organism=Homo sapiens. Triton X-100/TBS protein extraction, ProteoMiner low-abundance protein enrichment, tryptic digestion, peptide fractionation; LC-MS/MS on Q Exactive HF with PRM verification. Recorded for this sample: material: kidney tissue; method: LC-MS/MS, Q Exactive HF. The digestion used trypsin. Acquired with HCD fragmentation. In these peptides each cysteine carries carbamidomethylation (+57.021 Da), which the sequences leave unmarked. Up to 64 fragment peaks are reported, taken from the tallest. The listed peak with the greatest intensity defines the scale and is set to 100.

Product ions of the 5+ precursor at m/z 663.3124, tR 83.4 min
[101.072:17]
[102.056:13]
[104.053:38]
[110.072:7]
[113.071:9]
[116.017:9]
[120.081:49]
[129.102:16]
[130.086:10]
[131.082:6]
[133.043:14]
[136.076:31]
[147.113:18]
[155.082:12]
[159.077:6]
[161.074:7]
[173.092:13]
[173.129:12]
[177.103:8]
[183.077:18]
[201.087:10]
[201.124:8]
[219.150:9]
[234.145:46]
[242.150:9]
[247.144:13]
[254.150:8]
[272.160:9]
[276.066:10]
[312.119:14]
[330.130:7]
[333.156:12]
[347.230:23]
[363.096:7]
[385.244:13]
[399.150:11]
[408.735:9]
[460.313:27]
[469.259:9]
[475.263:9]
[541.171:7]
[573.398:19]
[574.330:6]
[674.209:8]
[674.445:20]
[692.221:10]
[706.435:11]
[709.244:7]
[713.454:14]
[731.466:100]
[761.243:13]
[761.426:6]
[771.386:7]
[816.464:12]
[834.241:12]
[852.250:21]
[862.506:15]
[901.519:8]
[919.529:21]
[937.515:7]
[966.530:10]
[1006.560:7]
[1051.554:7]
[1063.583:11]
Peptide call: EAESCDCLQGFQLTHSLGGGTGSGMGTLLLSK as its M+1 isotope (probable, 85%)
Modified residues: only the fixed ones | Chemical formula: C137H223N39O50S3 | Theoretical neutral mass: 3310.5268 Da | Explained intensity: 77% | Bonds covered: 15 of 31 | Neutral mass: 3311.526 Da (M+1 peak)
What each peak is: 101.072 is Q immonium | 102.056 is a1 | 104.053 is M immonium | 110.072 is H immonium | 120.081 is F immonium | 129.102 is y1-H2O | 130.086 is y1-NH3 | 131.082 is internal GT-CO | 133.043 is C(cam) immonium | 147.113 is y1 | 159.077 is internal GT | 173.092 is a2 | 173.129 is internal SL-CO | 183.077 is b2-H2O | 201.087 is b2 | 201.124 is internal SL | 234.145 is y2 | 242.150 is internal LQ | 254.150 is internal GTL-H2O | 272.160 is internal GTL | 276.066 is internal CD | 312.119 is b3-H2O | 330.130 is b3 | 333.156 is internal QGF | 347.230 is y3 | 363.096 is internal SCD | 385.244 is internal GTLL | 399.150 is b4-H2O | 460.313 is y4 | 573.398 is y5 | 674.209 is b6-H2O | 674.445 is y6 | 692.221 is b6 | 713.454 is y7-H2O | 731.466 is y7 | 834.241 is b7-H2O | 852.250 is b7 | 862.506 is y8 | 901.519 is y9-H2O | 919.529 is y9 | 1006.560 is y10 | 1063.583 is y11